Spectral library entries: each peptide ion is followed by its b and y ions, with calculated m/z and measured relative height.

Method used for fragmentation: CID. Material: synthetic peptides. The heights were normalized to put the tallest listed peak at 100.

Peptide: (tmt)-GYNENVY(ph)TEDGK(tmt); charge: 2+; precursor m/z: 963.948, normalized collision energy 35
(287.192;2) <b1>
(376.276;4) <y1>
(433.297;100) <y2>
(450.255;6) <b2>
(548.324;16) <y3>
(564.298;16) <b3>
(677.367;6) <y4>
(693.341;23) <b4>
(778.414;15) <y5>
(807.383;22) <b5>
(906.452;57) <b6>
(1021.444;16) <y6>
(1120.512;11) <y7>
(1149.482;8) <b7>
(1234.555;19) <y8>
(1250.529;3) <b8>
(1363.598;3) <y9>
(1379.572;13) <b9>
(1477.641;21) <y10>
(1494.599;90) <b10>
(1551.620;3) <b11>
(1640.704;2) <y11>

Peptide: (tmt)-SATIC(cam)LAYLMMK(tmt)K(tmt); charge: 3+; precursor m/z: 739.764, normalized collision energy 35
(317.202;14) <b1>
(367.270;8) <y2 2+>
(376.276;78) <y1>
(388.239;11) <b2>
(432.791;14) <y3 2+>
(489.287;31) <b3>
(498.311;33) <y4 2+>
(602.371;31) <b4>
(636.385;56) <y6 2+>
(671.903;33) <y7 2+>
(728.445;19) <y8 2+>
(733.534;67) <y2>
(762.402;28) <b5>
(808.461;25) <y9 2+>
(864.574;78) <y3>
(875.486;25) <b6>
(915.526;17) <y11 2+>
(921.508;67) <b12 2+>
(946.523;53) <b7>
(951.045;31) <y12 2+>
(995.615;100) <y4>
(1108.699;33) <y5>
(1109.586;31) <b8>
(1222.670;17) <b9>
(1271.762;17) <y6>
(1342.799;6) <y7>
(1353.711;6) <b10>

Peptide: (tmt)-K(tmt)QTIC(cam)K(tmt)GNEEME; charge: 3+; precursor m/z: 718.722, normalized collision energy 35
(279.101;2) <y2>
(294.218;2) <b1 2+>
(358.247;5) <b2 2+>
(408.771;16) <b3 2+>
(465.313;16) <b4 2+>
(545.328;7) <b5 2+>
(587.428;7) <b1>
(669.815;100) <y9 2+>
(708.250;4) <y6>
(752.468;4) <b7 2+>
(809.489;11) <b8 2+>
(816.534;2) <b3>
(874.011;11) <b9 2+>
(929.618;5) <b4>
(938.532;33) <b10 2+>
(1004.052;5) <b11 2+>
(1065.508;4) <y7>
(1225.539;7) <y8>
(1338.623;4) <y9>
(1439.671;2) <y10>

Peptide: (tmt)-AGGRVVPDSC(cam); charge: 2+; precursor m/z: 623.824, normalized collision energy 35
(266.081;2) <y2>
(301.207;1) <b1>
(335.714;2) <b5 2+>
(385.248;5) <b6 2+>
(433.774;2) <b7 2+>
(478.160;9) <y4>
(491.288;100) <b8 2+>
(534.804;7) <b9 2+>
(571.351;4) <b4>
(577.229;2) <y5>
(670.420;1) <b5>
(769.488;7) <b6>
(946.441;2) <y9>
(981.568;1) <b8>

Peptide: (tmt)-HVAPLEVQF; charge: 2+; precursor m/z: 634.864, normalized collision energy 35
(294.145;14) <y2>
(367.229;2) <b1>
(374.239;3) <b5 2+>
(393.213;9) <y3>
(438.761;45) <b6 2+>
(466.298;15) <b2>
(488.295;59) <b7 2+>
(522.256;3) <y4>
(537.335;38) <b3>
(552.324;100) <b8 2+>
(732.393;18) <y6>
(747.471;7) <b5>
(803.430;4) <y7>
(876.514;30) <b6>
(902.498;1) <y8>
(975.582;51) <b7>

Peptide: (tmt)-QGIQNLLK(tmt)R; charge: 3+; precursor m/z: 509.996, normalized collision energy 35
(175.119;19) <y1>
(323.234;5) <y3 2+>
(358.229;24) <b1>
(379.776;14) <y4 2+>
(415.250;24) <b2>
(436.798;8) <y5 2+>
(528.334;49) <b3>
(532.377;5) <y2>
(557.369;8) <y7 2+>
(585.880;78) <y8 2+>
(645.461;8) <y3>
(656.393;27) <b4>
(677.435;100) <b8 2+>
(770.436;38) <b5>
(872.588;3) <y5>
(883.520;11) <b6>
(996.604;5) <b7>
(1000.646;3) <y6>

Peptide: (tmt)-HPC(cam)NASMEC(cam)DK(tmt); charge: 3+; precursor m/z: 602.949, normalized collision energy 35
(246.155;2) <y2 2+>
(312.660;1) <b3 2+>
(326.170;10) <y3 2+>
(367.229;33) <b1>
(369.681;12) <b4 2+>
(376.276;32) <y1>
(390.692;8) <y4 2+>
(405.200;35) <b5 2+>
(448.716;35) <b6 2+>
(456.212;9) <y5 2+>
(491.303;59) <y2>
(514.236;16) <b7 2+>
(535.246;2) <y7 2+>
(578.758;100) <b8 2+>
(592.268;3) <y8 2+>
(624.313;4) <b3>
(651.333;71) <y3>
(658.773;37) <b9 2+>
(716.286;32) <b10 2+>
(720.810;32) <y10 2+>
(738.355;5) <b4>
(780.376;46) <y4>
(809.393;10) <b5>
(896.425;14) <b6>
(911.416;16) <y5>
(998.448;9) <y6>
(1027.465;8) <b7>
(1069.486;1) <y7>
(1156.508;7) <b8>

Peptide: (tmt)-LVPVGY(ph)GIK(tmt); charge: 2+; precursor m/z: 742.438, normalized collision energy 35
(343.254;37) <b1>
(376.276;9) <y1>
(442.323;65) <b2>
(489.360;1) <y2>
(521.780;5) <y7 2+>
(539.375;1) <b3>
(546.381;4) <y3>
(571.315;2) <y8 2+>
(638.444;11) <b4>
(695.465;2) <b5>
(789.411;2) <y4>
(846.432;17) <y5>
(938.495;1) <b6>
(945.501;6) <y6>
(1042.554;100) <y7>
(1108.600;6) <b8>
(1141.622;15) <y8>

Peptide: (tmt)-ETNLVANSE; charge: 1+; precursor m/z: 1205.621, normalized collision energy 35
(359.213;3) <b1>
(460.260;4) <b2>
(574.303;37) <b3>
(687.387;69) <b4>
(786.456;100) <b5>
(857.493;52) <b6>
(971.536;51) <b7>
(1058.568;32) <b8>

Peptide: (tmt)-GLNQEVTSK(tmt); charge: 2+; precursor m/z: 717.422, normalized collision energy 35
(287.192;22) <b1>
(376.276;42) <y1>
(400.276;31) <b2>
(463.308;42) <y2>
(514.319;43) <b3>
(517.788;2) <y7 2+>
(564.355;89) <y3>
(574.330;4) <y8 2+>
(642.377;47) <b4>
(663.424;84) <y4>
(771.420;100) <b5>
(792.466;41) <y5>
(870.488;62) <b6>
(920.525;27) <y6>
(971.536;36) <b7>
(1034.568;50) <y7>
(1058.568;18) <b8>
(1147.652;14) <y8>

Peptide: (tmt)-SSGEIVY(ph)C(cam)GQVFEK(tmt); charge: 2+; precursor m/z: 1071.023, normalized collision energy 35
(317.202;8) <b1>
(376.276;100) <y1>
(404.234;12) <b2>
(461.256;14) <b3>
(505.318;34) <y2>
(590.298;91) <b4>
(652.387;75) <y3>
(670.301;4) <y8 2+>
(703.382;96) <b5>
(719.836;5) <y9 2+>
(751.455;39) <y4>
(776.378;7) <y10 2+>
(802.451;94) <b6>
(840.899;6) <y11 2+>
(869.410;5) <y12 2+>
(879.514;20) <y5>
(912.926;8) <y13 2+>
(936.535;48) <y6>
(1045.480;83) <b7>
(1096.566;44) <y7>
(1205.511;16) <b8>
(1262.533;16) <b9>
(1339.595;62) <y8>
(1390.591;19) <b10>
(1438.664;67) <y9>
(1489.660;38) <b11>
(1551.748;24) <y10>
(1636.728;12) <b12>
(1680.791;5) <y11>
(1737.812;12) <y12>
(1765.771;26) <b13>
(1824.844;8) <y13>

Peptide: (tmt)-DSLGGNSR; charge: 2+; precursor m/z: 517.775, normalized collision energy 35
(175.119;22) <y1>
(245.622;6) <y5 2+>
(262.151;6) <y2>
(302.164;2) <y6 2+>
(345.197;88) <b1>
(376.194;30) <y3>
(432.229;36) <b2>
(433.215;12) <y4>
(490.237;35) <y5>
(545.313;48) <b3>
(602.335;26) <b4>
(603.321;19) <y6>
(659.356;40) <b5>
(690.353;100) <y7>
(773.399;38) <b6>
(860.431;43) <b7>